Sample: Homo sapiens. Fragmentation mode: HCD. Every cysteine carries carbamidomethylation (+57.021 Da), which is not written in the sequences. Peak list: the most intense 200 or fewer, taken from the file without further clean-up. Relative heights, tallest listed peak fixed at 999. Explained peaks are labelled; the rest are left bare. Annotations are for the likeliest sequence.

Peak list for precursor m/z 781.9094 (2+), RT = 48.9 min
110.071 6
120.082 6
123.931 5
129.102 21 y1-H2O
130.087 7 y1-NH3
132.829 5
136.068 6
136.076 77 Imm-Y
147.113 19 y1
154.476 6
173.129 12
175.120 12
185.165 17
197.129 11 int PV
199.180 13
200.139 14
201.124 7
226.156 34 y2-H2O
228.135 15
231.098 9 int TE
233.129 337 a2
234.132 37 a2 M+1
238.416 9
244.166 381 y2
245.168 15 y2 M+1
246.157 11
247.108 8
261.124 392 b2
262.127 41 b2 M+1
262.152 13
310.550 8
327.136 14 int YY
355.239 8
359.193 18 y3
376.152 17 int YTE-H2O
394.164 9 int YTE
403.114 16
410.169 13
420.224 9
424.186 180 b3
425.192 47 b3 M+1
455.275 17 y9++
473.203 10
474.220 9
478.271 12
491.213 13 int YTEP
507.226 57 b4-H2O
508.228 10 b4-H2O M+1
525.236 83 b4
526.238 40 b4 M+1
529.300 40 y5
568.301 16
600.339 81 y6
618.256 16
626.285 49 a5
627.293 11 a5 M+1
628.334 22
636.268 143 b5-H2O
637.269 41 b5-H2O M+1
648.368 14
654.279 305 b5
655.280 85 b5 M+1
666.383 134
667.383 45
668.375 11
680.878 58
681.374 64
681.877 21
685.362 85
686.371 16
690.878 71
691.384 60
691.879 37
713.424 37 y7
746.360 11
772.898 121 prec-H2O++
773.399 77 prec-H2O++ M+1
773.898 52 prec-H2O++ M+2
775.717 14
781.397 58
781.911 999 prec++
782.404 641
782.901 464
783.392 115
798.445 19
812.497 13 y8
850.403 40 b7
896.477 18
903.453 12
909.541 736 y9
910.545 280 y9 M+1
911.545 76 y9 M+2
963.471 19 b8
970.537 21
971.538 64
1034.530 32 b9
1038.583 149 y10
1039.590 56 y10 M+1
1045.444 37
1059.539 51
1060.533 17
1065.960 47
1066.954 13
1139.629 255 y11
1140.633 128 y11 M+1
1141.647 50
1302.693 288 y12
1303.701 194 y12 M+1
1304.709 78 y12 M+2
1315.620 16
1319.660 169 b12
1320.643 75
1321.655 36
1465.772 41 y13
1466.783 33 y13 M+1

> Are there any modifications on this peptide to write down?
No modifications to list.

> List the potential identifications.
{"PYYTEPVIAGLDPK": "99%"}

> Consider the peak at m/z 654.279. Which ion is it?
The annotation at m/z 654.279 is b5, which stands for the first 5 residues (PYYTE), charge 1+.

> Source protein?
Proteasome subunit beta type-3 (PSMB3, P49720), residues 102 to 115.

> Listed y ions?
y1, y2, y3, y5, y6, y7, y8, y9, y10, y11, y12 and y13.

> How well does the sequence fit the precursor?
Expected m/z 781.9087; deviation +0.9 ppm.